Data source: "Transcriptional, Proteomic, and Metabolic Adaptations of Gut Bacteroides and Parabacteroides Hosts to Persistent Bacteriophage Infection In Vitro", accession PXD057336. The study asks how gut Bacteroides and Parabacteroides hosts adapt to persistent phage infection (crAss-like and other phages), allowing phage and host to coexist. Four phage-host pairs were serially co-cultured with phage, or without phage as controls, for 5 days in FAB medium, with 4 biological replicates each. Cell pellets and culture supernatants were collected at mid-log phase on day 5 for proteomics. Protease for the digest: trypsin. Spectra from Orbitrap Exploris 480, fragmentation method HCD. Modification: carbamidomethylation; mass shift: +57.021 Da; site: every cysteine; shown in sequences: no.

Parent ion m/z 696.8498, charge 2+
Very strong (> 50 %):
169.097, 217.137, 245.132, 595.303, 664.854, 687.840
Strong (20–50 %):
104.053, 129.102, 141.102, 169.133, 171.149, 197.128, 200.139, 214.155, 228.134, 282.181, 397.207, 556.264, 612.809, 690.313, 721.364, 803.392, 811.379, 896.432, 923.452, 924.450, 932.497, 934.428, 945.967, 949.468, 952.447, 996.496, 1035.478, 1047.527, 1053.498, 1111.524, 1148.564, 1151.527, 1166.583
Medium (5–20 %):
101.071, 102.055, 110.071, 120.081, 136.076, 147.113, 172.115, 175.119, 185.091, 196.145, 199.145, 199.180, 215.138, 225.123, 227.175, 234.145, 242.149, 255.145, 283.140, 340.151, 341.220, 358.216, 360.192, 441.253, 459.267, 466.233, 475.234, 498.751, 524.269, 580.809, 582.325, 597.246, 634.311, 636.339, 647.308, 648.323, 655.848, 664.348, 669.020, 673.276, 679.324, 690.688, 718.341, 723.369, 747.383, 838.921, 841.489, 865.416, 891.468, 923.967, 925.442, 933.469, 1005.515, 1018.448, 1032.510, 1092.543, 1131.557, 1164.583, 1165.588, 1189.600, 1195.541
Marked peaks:
- 102.055: immonium E
- 104.053: immonium M
- 217.137: a2
- 245.132: b2
- 358.216: b3
- 441.253: b4-H2O
- 459.267: b4
- 673.276: y6-NH3
- 687.840: parent-H2O(2+)
- 690.313: y6
- 803.392: y7
- 934.428: y8
- 1018.448: y9-NH3
- 1035.478: y9
- 1148.564: y10
Top candidate: MLLTMIKGENNE - 0.90
Mods: none
Formula: C58H101N15O20S2
Theoretical neutral mass: 1391.6789 Da
Error: +4.4 ppm
Bonds covered: 5 of 11
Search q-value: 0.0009
Probable co-eluting peptide: NLLTSFAGESQAR, 2+, precursor 697.36. Ions: y1 175.119, b2 228.134, b3 341.220, y6 647.308, y8 865.416, b9 933.469, y9 952.447, y10 1053.498, y11 1166.583